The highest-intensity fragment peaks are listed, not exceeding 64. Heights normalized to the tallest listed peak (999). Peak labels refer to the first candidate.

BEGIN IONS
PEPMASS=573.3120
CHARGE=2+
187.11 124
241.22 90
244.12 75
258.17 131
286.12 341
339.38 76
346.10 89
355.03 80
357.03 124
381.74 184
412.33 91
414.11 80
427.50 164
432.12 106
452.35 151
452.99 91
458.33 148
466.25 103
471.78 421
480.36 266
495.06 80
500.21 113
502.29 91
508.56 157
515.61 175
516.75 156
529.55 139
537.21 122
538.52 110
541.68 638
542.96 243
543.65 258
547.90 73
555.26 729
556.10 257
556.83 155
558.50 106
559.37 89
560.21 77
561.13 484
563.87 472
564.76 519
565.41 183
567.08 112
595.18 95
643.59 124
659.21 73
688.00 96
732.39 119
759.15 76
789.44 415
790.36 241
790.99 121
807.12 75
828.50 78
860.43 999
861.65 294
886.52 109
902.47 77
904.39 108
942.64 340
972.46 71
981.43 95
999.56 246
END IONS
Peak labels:
y(7)	732.39
y(8)	789.44
y(9)	860.43
y(10) 2+	480.36
b(2)	187.11
b(3)	286.12
b(4)	357.03
b(5)	414.11
b(8)	659.21
b(10)	886.52
b(11)	999.56
b(4)-H2O	339.38
b(11)-H2O	981.43
a(3)	258.17
precursor-H2O 2+	564.76
y(8) isotope	790.36
Top candidate: DAVAGGSTQVIK [high]
Modifications: none
Monoisotopic mass: 1144.6088 Da
Source protein: Uncharacterized protein (KP509_36G024300, A0A8T2QBC0)
Species: Ceratopteris richardii
Order not fixed by the main ion series: D1-A2, G6-T8, Q9-V10

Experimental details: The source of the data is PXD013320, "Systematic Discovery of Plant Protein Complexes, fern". The origin of the sample is Ceratopteris richardii. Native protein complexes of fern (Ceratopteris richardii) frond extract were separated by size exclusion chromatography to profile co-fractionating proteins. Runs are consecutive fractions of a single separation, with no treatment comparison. Sample details: run type: fraction series; material: frond extract; extract: native extract, size exclusion chromatography. Protease used: trypsin. Spectra from Orbitrap Fusion. Fragment m/z values are accurate only to about 0.5.